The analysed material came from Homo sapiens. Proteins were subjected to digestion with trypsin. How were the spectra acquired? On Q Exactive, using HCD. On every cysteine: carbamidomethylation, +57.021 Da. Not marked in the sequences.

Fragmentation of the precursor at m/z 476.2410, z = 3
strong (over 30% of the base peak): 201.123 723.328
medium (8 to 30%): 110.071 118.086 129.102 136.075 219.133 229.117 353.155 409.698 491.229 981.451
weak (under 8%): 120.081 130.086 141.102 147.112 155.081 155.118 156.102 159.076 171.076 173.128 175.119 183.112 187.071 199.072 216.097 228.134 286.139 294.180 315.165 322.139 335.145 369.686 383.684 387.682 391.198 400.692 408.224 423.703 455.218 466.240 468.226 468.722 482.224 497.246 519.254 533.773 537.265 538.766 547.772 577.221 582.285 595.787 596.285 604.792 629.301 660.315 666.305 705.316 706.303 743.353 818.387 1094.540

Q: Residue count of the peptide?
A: 13 amino acid residues.

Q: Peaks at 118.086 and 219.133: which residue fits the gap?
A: For a gap of 101.047, the match is threonine (T), with residue mass 101.048.

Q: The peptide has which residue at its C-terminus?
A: Valine (V).

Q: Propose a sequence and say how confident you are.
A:
1. TNHIGHTGYLNTV | 0.99

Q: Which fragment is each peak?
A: {"110.071": "immonium H", "118.086": "y1", "136.075": "immonium Y", "159.076": "int(TG)", "199.072": "b2-NH3", "201.123": "y2-H2O", "216.097": "b2", "219.133": "y2", "228.134": "int(LN)", "315.165": "y3-H2O", "322.139": "int(TGY)", "335.145": "b3-H2O", "353.155": "b3", "391.198": "int(YLN)", "400.692": "b8-H2O²⁺", "409.698": "b8²⁺", "466.240": "b4", "482.224": "b9-H2O²⁺", "491.229": "b9²⁺", "538.766": "b10-H2O²⁺", "547.772": "b10²⁺", "595.787": "b11-H2O²⁺", "596.285": "b11-NH3²⁺", "604.792": "b11²⁺", "660.315": "b6", "743.353": "b7-H2O", "818.387": "b8", "981.451": "b9", "1094.540": "b10"}

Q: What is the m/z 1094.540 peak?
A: m/z 1094.540 = b10; the first 10 residues (TNHIGHTGYL), charge 1+.

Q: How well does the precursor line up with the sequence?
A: The calculated m/z equals 476.2406; accordingly, the error equals +0.8 ppm.

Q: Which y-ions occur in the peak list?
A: y1 and y2.

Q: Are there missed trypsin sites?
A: There are none.